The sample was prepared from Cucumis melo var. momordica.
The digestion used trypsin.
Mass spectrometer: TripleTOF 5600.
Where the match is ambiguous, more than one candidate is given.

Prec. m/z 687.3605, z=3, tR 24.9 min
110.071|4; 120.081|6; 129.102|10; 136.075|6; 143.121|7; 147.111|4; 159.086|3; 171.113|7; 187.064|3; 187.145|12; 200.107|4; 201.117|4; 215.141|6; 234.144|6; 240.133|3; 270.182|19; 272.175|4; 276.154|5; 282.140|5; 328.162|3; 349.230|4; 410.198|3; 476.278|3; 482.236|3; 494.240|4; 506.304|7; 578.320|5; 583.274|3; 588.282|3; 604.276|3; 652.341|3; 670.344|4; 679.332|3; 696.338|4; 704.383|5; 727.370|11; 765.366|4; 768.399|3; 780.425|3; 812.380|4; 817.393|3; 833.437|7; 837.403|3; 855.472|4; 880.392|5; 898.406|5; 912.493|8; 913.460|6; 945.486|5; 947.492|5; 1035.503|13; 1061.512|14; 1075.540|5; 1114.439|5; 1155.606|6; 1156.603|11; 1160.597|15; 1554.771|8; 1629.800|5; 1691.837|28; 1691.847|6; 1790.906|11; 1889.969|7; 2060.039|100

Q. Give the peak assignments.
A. 110.071 = H immonium, 129.102 = y1-H2O, 147.111 = y1, 171.113 = b2, 234.144 = y2, 270.182 = b3, 476.278 = y4, 506.304 = b5, 652.341 = y6-H2O, 670.344 = y6, 727.370 = y7, 837.403 = y16-H2O++, 855.472 = y8, 912.493 = y9, 945.486 = y18++, 1035.503 = b10, 1554.771 = y15, 1691.837 = y16, 1790.906 = y17, 1889.969 = y18

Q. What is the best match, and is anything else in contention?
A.
1. AVVVHADLDDLGKGGHELSK - very strong, 99%

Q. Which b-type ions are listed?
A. b2, b3, b5 and b10.

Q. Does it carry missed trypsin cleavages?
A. 1 altogether: after K13.

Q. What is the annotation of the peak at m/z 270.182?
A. The ion b3 gives the peak at m/z 270.182; it corresponds to the first 3 residues (AVV), charge 1+.

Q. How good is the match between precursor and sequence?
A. From the calculated m/z, 687.3639, an error of -4.9 ppm follows.